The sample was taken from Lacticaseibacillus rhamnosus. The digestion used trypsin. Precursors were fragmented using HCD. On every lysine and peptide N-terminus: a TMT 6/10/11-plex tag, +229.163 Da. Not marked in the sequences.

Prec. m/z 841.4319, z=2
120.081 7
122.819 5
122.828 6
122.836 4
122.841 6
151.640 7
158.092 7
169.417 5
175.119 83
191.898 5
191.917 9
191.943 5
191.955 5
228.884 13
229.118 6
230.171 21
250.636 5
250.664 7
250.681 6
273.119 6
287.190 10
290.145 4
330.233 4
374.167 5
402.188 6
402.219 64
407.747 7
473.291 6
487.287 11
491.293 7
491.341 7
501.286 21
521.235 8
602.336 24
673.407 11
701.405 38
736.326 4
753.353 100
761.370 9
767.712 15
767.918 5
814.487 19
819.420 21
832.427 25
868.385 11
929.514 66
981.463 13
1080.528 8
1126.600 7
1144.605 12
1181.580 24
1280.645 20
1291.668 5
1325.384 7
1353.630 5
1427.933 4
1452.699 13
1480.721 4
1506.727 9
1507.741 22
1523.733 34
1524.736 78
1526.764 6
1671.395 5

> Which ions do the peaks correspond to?
175.119,y1
290.145,y2
753.353,y6
868.385,y7
981.463,y8
1080.528,y9
1181.580,y10
1280.645,y11
287.190,b1
402.219,b2
501.286,b3
602.336,b4
701.405,b5
814.487,b6
929.514,b7
1144.605,b9
1291.668,b10
1507.741,b12
158.092,y1-NH3
273.119,y2-NH3
374.167,y3-NH3
521.235,y4-NH3
736.326,y6-NH3
1126.600,b9-H2O
473.291,a3
673.407,a5
832.427,parent-H2O(2+)
229.118,internal ID
120.081,imm F
230.171,intact tag

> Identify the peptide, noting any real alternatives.
GDVTVIDSQFTDR (high, 99%)

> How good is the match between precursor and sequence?
Using the theoretical m/z of 841.4334, one obtains an error of -1.7 ppm.

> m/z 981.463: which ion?
For m/z 981.463, the assignment is y8: the last 8 residues (IDSQFTDR), charge 1+.

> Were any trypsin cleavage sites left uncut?
Zero.